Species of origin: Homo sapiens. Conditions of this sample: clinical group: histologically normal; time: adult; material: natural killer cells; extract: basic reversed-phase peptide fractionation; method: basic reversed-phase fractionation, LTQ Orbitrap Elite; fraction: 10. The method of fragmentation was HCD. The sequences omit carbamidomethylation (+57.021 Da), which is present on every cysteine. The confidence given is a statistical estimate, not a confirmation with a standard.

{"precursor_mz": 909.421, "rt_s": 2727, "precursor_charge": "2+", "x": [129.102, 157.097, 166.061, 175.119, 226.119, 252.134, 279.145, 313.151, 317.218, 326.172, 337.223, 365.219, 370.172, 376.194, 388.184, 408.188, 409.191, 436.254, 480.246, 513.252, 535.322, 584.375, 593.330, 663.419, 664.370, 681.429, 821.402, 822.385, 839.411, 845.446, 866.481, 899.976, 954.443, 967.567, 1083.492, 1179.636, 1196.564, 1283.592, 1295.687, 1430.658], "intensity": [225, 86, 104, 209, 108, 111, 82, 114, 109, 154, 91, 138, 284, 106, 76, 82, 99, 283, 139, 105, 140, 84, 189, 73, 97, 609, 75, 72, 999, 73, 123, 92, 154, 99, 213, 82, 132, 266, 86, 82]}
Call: (+43.01)-LSSGFSLEDPQTHSNR (99%)
Modified residues: carbamylation on the N-terminus | Chemical formula: C75H116N24O29 | Protein's organism: Homo sapiens | Neutral mass: 1816.827 Da | Order not fixed by the main ion series: S2-G4, P10-T12, S14-N15
Explained peaks: 175.119 [y1]; 376.194 [y3]; 513.252 [y4]; 839.411 [y7]; 954.443 [y8]; 1083.492 [y9]; 1196.564 [y10]; 1283.592 [y11]; 1430.658 [y12]; 157.097 [b1]; 388.184 [b4]; 821.402 [y7-H2O]; 226.119 [b2-H2O]; 313.151 [b3-H2O]; 370.172 [b4-H2O]; 129.102 [a1]